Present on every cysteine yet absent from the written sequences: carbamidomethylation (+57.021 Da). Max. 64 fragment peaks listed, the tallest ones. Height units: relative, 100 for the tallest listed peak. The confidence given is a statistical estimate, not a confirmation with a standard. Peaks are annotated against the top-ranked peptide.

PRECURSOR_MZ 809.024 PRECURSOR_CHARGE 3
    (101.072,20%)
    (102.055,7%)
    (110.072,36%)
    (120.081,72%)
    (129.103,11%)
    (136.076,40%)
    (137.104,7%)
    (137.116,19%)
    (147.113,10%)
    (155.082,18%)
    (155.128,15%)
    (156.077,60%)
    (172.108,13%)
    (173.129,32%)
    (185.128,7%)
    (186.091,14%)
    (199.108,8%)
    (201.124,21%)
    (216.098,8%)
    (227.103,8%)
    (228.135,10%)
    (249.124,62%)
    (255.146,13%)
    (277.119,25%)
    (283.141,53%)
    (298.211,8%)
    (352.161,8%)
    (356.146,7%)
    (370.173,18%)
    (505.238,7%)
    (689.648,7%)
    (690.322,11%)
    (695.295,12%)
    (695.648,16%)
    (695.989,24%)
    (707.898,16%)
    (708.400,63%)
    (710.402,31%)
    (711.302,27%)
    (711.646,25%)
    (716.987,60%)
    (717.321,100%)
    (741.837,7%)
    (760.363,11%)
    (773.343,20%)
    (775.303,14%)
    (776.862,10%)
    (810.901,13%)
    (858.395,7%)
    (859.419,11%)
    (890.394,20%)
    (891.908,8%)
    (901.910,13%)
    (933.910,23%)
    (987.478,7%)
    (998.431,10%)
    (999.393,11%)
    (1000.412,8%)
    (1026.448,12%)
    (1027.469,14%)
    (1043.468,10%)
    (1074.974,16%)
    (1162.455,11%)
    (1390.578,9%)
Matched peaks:
101.072 → immonium Q
102.055 → immonium E
110.072 → immonium H
120.081 → immonium F
136.076 → immonium Y
156.077 → y1
228.135 → internal AGV
249.124 → a2
277.119 → b2
283.141 → internal PGQ
370.173 → internal PGQS
695.295 → y11++
711.302 → y6-CH4SO
716.987 → y19+++
717.321 → y19+++ M+1
773.343 → y13++
775.303 → y6
858.395 → y15-CH4SO++
890.394 → y15++
901.910 → y16-CH4SO++
933.910 → y16++
998.431 → b18-NH3++
999.393 → y8
1026.448 → y18++
1074.974 → y19++
1162.455 → y9
First choice: FEPGQSYAGVVQYSHSQM[+15.9949]QEH
Confidence: secure
Elemental formula: C105H149N29O36S
Calculated mass: 2424.0441 Da
Intensity explained: 59%
Bonds covered: 10 of 20
Protein match: Collagen alpha-1(VI) chain (COL6A1, P12109)
Protein's organism: Homo sapiens
Neutral mass: 2424.050 Da
Residues the ladder does not order: F1-E2, G4-Q5, Y7-A8, G9-V10, V11-Q12, S14-H15, S16-E20

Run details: The biological source of the sample is Homo sapiens. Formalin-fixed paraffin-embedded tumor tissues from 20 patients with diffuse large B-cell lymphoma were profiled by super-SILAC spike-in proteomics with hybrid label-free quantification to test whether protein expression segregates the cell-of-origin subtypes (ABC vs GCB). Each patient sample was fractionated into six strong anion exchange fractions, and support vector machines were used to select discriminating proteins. The sample: material: formalin-fixed paraffin-embedded tumor tissue; clinical group: diffuse large B-cell lymphoma; mixed: patient tumor and super-SILAC cell line standard; extract: tryptic peptides, strong anion exchange fractionation. MS2 fragmentation method: HCD.